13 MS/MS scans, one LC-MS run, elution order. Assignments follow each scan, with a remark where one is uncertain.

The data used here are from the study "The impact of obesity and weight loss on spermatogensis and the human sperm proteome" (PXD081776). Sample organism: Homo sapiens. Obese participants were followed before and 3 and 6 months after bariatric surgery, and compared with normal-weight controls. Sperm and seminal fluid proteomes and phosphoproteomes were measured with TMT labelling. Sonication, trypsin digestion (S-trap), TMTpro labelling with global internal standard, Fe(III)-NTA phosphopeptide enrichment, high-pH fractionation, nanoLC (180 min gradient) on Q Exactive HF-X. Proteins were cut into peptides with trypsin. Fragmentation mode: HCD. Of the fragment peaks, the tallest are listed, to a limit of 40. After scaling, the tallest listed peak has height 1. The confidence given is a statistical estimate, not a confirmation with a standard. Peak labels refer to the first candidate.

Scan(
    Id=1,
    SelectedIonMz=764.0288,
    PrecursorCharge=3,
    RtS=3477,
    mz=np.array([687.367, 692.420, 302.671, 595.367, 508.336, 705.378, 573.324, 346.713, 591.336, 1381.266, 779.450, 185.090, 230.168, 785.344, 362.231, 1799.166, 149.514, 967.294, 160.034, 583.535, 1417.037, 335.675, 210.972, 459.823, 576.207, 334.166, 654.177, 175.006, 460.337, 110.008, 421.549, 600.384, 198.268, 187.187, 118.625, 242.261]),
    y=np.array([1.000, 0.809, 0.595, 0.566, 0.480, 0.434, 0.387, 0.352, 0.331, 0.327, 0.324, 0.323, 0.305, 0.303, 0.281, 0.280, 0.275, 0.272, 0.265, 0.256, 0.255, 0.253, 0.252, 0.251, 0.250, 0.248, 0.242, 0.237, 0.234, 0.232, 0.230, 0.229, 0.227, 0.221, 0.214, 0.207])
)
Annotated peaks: 346.71 y4²⁺ | 362.23 b1 | 508.34 y2 | 573.32 b3-H3PO4 | 595.37 y3 | 687.37 b4-H3PO4 | 692.42 y4 | 779.45 y5 | 785.34 b4
Best hit: [TMTpro]-GT[Phospho]QNPSQDQGNSPSGK[TMTpro] [toss-up] or [TMTpro]-GTQNPS[Phospho]QDQGNSPSGK[TMTpro] [toss-up]
Neutral mass: 2289.065 Da

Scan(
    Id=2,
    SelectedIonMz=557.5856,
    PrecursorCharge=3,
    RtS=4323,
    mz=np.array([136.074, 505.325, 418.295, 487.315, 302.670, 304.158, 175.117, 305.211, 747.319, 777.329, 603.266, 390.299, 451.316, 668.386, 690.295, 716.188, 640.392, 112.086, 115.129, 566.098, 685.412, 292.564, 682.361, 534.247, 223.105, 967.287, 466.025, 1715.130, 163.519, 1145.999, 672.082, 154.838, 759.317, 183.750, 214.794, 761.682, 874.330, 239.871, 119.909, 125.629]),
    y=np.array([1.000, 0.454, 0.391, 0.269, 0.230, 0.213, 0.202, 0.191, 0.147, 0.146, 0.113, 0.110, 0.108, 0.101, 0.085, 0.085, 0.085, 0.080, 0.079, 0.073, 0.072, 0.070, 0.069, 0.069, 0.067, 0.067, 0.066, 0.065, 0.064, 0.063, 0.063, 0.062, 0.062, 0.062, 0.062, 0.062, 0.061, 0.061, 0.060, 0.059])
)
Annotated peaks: 112.09 R-NH3 immonium | 136.07 Y immonium | 175.12 y1 | 304.16 y2 | 305.21 intact tag | 390.30 a1 | 418.30 b1 | 487.32 b2-H2O | 505.33 b2 | 534.25 y4 | 603.27 y5-H3PO4 | 640.39 a3 | 668.39 b3 | 690.30 y6-H3PO4 | 777.33 y7-H3PO4
Best hit: [TMTpro]-ISYQSSS[Phospho]TEER [likely] or [TMTpro]-ISYQSS[Phospho]STEER [long shot]
Neutral mass: 1669.735 Da

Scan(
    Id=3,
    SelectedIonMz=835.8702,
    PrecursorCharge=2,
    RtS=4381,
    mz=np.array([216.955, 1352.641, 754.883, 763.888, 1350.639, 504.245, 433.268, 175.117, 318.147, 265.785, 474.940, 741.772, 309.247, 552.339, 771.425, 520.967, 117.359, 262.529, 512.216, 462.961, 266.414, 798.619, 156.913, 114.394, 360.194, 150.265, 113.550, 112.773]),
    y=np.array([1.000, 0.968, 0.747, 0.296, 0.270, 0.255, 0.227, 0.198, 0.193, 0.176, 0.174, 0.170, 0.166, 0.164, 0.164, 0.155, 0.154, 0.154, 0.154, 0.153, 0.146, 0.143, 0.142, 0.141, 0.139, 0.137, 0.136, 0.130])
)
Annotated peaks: 175.12 y1 | 360.19 y4 | 433.27 b2 | 504.25 y6 | 552.34 a3
Best hit: [TMTpro]-GAFS[Phospho]SVSM[Oxidation]SGGAGR [long shot] or [TMTpro]-GAFSS[Phospho]VSM[Oxidation]SGGAGR [long shot] or [TMTpro]-GAFSSVS[Phospho]M[Oxidation]SGGAGR [long shot] or [TMTpro]-GAFSSVSM[Oxidation]S[Phospho]GGAGR [long shot]
Species: Homo sapiens; Neutral mass: 1669.726 Da

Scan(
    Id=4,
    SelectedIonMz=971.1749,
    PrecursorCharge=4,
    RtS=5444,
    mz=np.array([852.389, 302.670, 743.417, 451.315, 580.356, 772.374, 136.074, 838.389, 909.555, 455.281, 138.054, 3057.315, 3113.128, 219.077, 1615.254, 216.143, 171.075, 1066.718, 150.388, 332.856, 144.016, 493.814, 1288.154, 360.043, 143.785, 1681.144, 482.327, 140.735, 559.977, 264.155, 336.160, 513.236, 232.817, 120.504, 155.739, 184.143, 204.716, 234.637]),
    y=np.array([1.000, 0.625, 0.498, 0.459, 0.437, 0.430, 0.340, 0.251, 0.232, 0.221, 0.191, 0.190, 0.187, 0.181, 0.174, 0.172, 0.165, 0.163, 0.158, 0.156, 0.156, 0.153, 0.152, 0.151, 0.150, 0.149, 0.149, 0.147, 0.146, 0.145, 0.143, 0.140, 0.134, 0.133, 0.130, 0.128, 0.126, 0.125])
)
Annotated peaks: 136.07 Y immonium | 451.32 y1 | 455.28 b3²⁺ | 580.36 y2 | 743.42 y3 | 772.37 b8²⁺ | 852.39 b9²⁺ | 909.56 b3
Best hit: [TMTpro]-GK[TMTpro]DTC[Carbamidomethyl]EEDC[Carbamidomethyl]PGSTM[Oxidation]GYMAQS[Phospho]TQYEK[TMTpro] [long shot] or [TMTpro]-GK[TMTpro]DTC[Carbamidomethyl]EEDC[Carbamidomethyl]PGS[Phospho]TMGYM[Oxidation]AQSTQYEK[TMTpro] [long shot] or [TMTpro]-GK[TMTpro]DTC[Carbamidomethyl]EEDC[Carbamidomethyl]PGS[Phospho]TM[Oxidation]GYMAQSTQYEK[TMTpro] [long shot] or [TMTpro]-GK[TMTpro]DTC[Carbamidomethyl]EEDC[Carbamidomethyl]PGSTM[Oxidation]GY[Phospho]MAQSTQYEK[TMTpro] [long shot]
Neutral mass: 3880.670 Da

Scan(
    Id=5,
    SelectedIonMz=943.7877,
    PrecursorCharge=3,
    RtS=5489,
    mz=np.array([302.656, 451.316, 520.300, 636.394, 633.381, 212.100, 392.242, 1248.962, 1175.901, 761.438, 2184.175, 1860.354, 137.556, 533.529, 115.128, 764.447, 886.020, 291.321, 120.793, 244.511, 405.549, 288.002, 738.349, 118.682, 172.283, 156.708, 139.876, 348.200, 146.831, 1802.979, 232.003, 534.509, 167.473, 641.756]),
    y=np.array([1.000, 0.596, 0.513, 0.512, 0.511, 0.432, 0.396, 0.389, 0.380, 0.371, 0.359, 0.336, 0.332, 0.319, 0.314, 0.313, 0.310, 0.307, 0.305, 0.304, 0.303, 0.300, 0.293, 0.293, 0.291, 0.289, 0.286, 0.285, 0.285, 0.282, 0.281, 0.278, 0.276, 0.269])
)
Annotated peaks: 392.24 b1 | 451.32 y1 | 520.30 b2 | 633.38 b3 | 636.39 y3 | 761.44 b4 | 764.45 y4
Best hit: [TMTpro]-SQIQT[Phospho]PNPNQDQWSGQNAK[TMTpro] [toss-up] or [TMTpro]-SQIQTPNPNQDQWS[Phospho]GQNAK[TMTpro] [long shot]
Species: Homo sapiens; Neutral mass: 2828.341 Da

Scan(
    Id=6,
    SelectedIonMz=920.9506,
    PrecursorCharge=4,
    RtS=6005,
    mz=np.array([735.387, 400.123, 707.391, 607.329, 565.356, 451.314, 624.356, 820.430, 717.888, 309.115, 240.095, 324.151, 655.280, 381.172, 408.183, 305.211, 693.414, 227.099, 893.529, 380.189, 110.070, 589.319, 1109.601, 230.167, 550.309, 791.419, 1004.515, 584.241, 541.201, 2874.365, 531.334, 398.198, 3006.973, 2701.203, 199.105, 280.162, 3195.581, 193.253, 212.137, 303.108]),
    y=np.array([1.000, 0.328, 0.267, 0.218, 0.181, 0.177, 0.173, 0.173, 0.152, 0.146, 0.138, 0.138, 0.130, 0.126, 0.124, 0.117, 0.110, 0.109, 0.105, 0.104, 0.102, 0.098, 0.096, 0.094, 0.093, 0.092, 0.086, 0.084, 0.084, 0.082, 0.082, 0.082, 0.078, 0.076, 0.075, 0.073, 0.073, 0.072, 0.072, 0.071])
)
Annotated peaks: 110.07 H immonium | 303.11 int(C[Carbamidomethyl]AA) | 305.21 intact tag | 324.15 int(PPE) | 380.19 int(GQPP) | 381.17 int(PPEG) | 451.31 y1 | 541.20 int(PPEGC[Carbamidomethyl]) | 550.31 b3 | 565.36 y2 | 589.32 b4-H2O | 607.33 b4 | 693.41 y3 | 707.39 a5 | 735.39 b5 | 893.53 y5 | 1109.60 y7
Best hit: [TMTpro]-GTSGQPPEGC[Carbamidomethyl]AAPTVIVS[Phospho]NHNLTDTVQNK[TMTpro] [toss-up] or [TMTpro]-GTSGQPPEGC[Carbamidomethyl]AAPT[Phospho]VIVSNHNLTDTVQNK[TMTpro] [long shot]
Species: Homo sapiens; Neutral mass: 3679.773 Da

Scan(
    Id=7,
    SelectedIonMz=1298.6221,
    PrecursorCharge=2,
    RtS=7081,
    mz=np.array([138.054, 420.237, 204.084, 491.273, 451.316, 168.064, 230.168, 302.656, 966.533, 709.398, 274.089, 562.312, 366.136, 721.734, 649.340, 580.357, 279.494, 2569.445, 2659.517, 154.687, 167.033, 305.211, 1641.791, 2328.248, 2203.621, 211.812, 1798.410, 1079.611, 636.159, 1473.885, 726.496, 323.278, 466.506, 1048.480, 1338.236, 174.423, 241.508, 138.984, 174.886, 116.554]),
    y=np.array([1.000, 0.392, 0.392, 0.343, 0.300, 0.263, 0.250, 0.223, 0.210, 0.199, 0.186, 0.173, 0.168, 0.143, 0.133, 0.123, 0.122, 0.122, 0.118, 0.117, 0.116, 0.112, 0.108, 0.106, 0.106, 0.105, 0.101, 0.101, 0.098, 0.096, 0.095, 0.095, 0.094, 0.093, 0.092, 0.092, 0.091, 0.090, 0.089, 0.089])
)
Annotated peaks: 305.21 intact tag | 420.24 b1 | 451.32 y1 | 491.27 b2 | 562.31 b3 | 580.36 y2 | 649.34 b4 | 709.40 y3 | 966.53 y6 | 1079.61 y7
Best hit: [TMTpro]-DAASS[Phospho]SSEGNLNLGSLEEK[TMTpro] [toss-up] or [TMTpro]-DAASSS[Phospho]SEGNLNLGSLEEK[TMTpro] [long shot] or [TMTpro]-DAASSSS[Phospho]EGNLNLGSLEEK[TMTpro] [long shot]
Species: Homo sapiens; Neutral mass: 2595.230 Da

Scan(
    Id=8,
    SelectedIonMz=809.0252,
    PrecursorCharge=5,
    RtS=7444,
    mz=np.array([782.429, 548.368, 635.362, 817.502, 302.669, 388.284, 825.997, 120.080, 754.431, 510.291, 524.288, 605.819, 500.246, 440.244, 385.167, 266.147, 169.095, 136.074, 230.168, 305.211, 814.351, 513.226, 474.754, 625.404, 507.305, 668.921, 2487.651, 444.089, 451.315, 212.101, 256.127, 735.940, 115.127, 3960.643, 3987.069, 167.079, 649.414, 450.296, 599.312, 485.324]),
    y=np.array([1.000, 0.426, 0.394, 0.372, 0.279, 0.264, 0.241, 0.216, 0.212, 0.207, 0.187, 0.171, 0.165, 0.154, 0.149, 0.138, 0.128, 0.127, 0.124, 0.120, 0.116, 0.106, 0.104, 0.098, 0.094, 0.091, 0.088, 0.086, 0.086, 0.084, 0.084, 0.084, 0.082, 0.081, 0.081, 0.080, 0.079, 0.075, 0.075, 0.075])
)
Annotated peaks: 120.08 F immonium | 136.07 Y immonium | 169.10 int(PA) | 256.13 int(PGT) | 305.21 intact tag | 385.17 int(PGTE) | 451.32 y1 | 507.31 b2 | 513.23 int(PGTEQ) | 548.37 y2 | 625.40 y6²⁺ | 635.36 b3 | 649.41 y3 | 668.92 y7²⁺ | 754.43 a4 | 782.43 b4 | 817.50 y5 | 826.00 y11²⁺
Best hit: [TMTpro]-TTQFPS[Phospho]VYAVPGTEQTEAVGGLSSK[TMTpro]PATPK[TMTpro] [very likely]
Modifications: a TMTpro tag on the N-terminus, phosphorylation on S6, a TMTpro tag on K25 and a TMTpro tag on K30; Species: Homo sapiens; Neutral mass: 4040.090 Da

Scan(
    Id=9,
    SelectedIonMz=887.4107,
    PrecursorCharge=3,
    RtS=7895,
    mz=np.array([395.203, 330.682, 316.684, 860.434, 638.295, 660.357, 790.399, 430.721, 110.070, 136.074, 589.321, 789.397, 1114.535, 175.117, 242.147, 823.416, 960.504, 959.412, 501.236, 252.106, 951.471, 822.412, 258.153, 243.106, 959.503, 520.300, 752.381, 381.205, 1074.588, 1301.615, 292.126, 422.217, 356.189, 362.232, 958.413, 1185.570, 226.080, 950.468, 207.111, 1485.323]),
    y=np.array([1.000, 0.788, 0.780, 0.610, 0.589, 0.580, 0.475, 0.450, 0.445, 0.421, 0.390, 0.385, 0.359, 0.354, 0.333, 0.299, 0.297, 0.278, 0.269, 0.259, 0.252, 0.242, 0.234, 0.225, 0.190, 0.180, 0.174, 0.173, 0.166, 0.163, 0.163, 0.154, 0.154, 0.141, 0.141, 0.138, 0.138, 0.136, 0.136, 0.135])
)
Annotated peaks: 110.07 H immonium | 136.07 Y immonium | 175.12 y1 | 362.23 b1 | 520.30 b3 | 589.32 b4-H3PO4 | 660.36 b5-H3PO4 | 789.40 b6-H3PO4 | 860.43 b7-H3PO4 | 958.41 b7 | 959.50 b8-H3PO4
Best hit: [TMTpro]-GTGS[Phospho]AEAVLQNAYQAIHNEM[Oxidation]R [very likely]
Modifications: a TMTpro tag on the N-terminus, phosphorylation on S4 and oxidation on M20; Species: Homo sapiens; Neutral mass: 2659.210 Da

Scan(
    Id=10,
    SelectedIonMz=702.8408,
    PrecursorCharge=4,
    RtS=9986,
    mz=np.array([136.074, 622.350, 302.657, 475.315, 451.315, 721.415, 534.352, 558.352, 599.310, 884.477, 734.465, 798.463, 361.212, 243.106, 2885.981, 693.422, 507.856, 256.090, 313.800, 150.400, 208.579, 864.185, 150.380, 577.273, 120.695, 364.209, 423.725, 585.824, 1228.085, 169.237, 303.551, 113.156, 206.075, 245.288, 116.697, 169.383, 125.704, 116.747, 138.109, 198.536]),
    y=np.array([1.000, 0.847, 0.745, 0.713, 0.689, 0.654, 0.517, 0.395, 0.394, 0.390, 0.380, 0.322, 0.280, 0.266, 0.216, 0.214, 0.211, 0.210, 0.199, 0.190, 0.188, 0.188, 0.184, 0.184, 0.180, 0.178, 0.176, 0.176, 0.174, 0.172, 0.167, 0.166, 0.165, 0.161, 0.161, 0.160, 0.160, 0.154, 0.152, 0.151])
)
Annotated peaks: 136.07 Y immonium | 451.32 y1 | 475.32 b2 | 534.35 y2-CH4SO | 558.35 b3-CH4SO | 622.35 b3 | 693.42 y3-H2O | 721.42 b4 | 734.47 y4-CH4SO | 798.46 y4 | 884.48 b5
Best hit: [TMTpro]-GLM[Oxidation]VYANQVAS[Phospho]DMMVSLM[Oxidation]K[TMTpro] [very likely]
Modifications: a TMTpro tag on the N-terminus, oxidation on M3, phosphorylation on S11, oxidation on M18 and a TMTpro tag on K19; Species: Homo sapiens; Neutral mass: 2807.334 Da

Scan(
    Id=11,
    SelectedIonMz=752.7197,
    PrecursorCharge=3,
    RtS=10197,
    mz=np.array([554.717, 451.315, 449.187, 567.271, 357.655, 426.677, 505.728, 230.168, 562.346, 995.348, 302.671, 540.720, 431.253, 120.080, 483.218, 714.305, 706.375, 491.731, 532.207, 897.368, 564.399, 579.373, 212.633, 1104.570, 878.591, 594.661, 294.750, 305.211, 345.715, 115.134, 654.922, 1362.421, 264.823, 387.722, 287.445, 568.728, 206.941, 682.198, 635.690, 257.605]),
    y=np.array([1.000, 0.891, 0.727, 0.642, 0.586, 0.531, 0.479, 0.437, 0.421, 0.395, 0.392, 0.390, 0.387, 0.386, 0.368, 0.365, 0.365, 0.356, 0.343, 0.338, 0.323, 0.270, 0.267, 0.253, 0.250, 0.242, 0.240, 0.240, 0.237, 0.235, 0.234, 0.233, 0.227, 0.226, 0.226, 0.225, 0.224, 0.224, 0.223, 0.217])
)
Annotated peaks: 305.21 intact tag | 451.32 y1 | 562.35 y2-NH3 | 567.27 b2 | 579.37 y2 | 714.31 b3 | 897.37 b5-H3PO4 | 995.35 b5
Best hit: [TMTpro]-M[Oxidation]DM[Oxidation]S[Phospho]NIVLMLIQK[TMTpro] [very likely]
Modifications: a TMTpro tag on the N-terminus, oxidation on M1, oxidation on M3, phosphorylation on S4 and a TMTpro tag on K13; Species: Homo sapiens; Neutral mass: 2255.137 Da

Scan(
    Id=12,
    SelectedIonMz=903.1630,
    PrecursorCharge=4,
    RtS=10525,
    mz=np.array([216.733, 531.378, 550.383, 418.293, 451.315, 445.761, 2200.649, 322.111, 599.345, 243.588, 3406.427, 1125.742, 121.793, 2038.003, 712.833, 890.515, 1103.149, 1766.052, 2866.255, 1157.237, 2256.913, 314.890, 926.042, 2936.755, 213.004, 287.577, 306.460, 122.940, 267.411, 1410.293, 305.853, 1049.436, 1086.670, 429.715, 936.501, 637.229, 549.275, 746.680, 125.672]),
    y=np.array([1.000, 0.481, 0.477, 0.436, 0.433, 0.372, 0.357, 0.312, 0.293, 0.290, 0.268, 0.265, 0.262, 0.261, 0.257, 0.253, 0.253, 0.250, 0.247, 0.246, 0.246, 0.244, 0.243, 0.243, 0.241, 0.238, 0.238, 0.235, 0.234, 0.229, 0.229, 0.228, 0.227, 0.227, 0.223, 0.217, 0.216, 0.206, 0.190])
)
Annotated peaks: 418.29 b1 | 445.76 y5²⁺ | 451.32 y1 | 531.38 b2 | 550.38 y2 | 890.52 y5 | 936.50 b6
Best hit: [TMTpro]-ILASSC[Carbamidomethyl]C[Carbamidomethyl]S[Phospho]S[Phospho]NILGSVNVC[Carbamidomethyl]GFEPDQVK[TMTpro] [long shot] or [TMTpro]-ILASSC[Carbamidomethyl]C[Carbamidomethyl]S[Phospho]SNILGS[Phospho]VNVC[Carbamidomethyl]GFEPDQVK[TMTpro] [long shot] or [TMTpro]-ILASSC[Carbamidomethyl]C[Carbamidomethyl]SS[Phospho]NILGS[Phospho]VNVC[Carbamidomethyl]GFEPDQVK[TMTpro] [long shot]
Neutral mass: 3608.623 Da

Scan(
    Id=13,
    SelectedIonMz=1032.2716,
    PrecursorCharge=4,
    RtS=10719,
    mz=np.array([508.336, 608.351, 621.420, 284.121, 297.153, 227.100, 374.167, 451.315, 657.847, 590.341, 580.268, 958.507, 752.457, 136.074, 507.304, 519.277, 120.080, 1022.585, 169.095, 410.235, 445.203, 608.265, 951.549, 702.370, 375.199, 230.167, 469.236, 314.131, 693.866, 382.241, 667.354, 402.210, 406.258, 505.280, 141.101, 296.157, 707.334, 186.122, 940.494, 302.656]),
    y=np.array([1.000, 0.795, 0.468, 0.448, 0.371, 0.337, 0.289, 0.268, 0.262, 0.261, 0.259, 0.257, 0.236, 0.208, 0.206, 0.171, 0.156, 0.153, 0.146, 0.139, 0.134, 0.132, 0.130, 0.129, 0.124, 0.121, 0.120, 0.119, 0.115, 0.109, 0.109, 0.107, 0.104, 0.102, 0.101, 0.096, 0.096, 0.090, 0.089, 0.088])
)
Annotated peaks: 120.08 F immonium | 136.07 Y immonium | 141.10 int(PA-CO) | 169.10 int(PA) | 227.10 int(PE) | 284.12 int(PAD) | 296.16 int(TPP) | 297.15 int(PAQ) | 314.13 int(SPE) | 374.17 int(PEF) | 406.26 b1 | 410.24 int(PAQL) | 445.20 int(PEFA) | 451.32 y1 | 507.30 b2 | 508.34 y2 | 580.27 int(PADPAQ) | 590.34 b3-H2O | 608.27 int(PEFAY) | 608.35 b3 | 621.42 y3 | 707.33 int(PEFAYV) | 752.46 y4 | 951.55 y6 | 958.51 b7-H3PO4 | 1022.59 y7
Best hit: [TMTpro]-TTTPPSS[Phospho]PPPTAVSPEFAYVPADPAQLAAQMLGK[TMTpro] [toss-up] or [TMTpro]-TTTPPS[Phospho]SPPPTAVSPEFAYVPADPAQLAAQMLGK[TMTpro] [long shot] or [TMTpro]-TTTPPSSPPPTAVS[Phospho]PEFAYVPADPAQLAAQMLGK[TMTpro] [long shot]
Species: Homo sapiens; Neutral mass: 4125.057 Da